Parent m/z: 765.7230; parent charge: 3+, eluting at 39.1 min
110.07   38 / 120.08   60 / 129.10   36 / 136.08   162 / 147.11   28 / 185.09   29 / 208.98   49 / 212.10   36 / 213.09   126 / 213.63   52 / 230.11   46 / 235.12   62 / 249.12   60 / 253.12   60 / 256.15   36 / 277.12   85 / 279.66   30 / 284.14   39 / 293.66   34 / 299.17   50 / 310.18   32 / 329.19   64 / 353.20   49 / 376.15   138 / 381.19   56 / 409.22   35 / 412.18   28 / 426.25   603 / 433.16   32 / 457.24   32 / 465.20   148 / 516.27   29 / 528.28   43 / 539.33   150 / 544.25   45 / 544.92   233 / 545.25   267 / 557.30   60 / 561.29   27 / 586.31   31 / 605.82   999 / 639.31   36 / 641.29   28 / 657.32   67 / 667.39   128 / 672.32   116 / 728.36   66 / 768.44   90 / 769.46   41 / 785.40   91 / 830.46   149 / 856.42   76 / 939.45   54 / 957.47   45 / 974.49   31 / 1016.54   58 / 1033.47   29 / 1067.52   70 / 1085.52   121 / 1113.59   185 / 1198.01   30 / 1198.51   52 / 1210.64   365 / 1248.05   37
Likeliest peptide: LGQSAAEAQTQPPWYQLPPGR
Confidence: 99%
Close rivals: none close
PTMs: none | Formula: C103H155N29O31 | Error: +1.2 ppm | Backbone bonds with an ion: 15 of 20 | Observed mass: 2294.147 Da
Annotation: 605.82 is y10(2+) | 426.25 is y4 | 1210.64 is y10 | 1113.59 is y9 | 136.08 is immonium Y | 539.33 is y5 | 830.46 is y7 | 667.39 is y6 | 1085.52 is b11 | 672.32 is int. PPWYQ | 785.40 is int. PPWYQL | 856.42 is b9 | 1067.52 is b11-H2O | 657.32 is b7 | 728.36 is b8 | 329.19 is y3 | 557.30 is y9(2+) | 1016.54 is y8 | 381.19 is int. PPW | 939.45 is b10-H2O | 213.63 is y4(2+) | 299.17 is b3 | 230.11 is int. QT | 957.47 is b10 | 544.25 is int. PPWY | 528.28 is b6 | 284.14 is int. PW | 256.15 is int. PW-CO | 639.31 is b7-H2O | 212.10 is int. QT-H2O | 409.22 is y4-NH3 | 457.24 is b5

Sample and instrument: The sample analysed here came from Homo sapiens. Fragmentation type: HCD.